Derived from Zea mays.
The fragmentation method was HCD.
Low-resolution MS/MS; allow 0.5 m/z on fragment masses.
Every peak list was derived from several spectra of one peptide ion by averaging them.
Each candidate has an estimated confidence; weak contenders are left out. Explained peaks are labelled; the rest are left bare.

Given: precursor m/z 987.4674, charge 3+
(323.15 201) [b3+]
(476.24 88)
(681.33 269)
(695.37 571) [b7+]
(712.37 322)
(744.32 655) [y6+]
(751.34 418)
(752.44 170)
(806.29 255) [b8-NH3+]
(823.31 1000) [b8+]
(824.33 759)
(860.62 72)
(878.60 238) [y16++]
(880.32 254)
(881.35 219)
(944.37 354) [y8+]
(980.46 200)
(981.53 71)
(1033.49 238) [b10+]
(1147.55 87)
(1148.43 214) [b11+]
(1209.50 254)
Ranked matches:
1. AHNTSALQPIN[Deamidated]GPM[Oxidation]GGPQEVEAPLDPM[Oxidation]R - 70%
2. AHNTSALQPINGPM[Oxidation]GGPQ[Deamidated]EVEAPLDPM[Oxidation]R - 10%
3. AHNTSALQ[Deamidated]PINGPM[Oxidation]GGPQEVEAPLDPM[Oxidation]R - 5%
4. another sequence or form - 15%
Positional isomers that this scan does not fully resolve.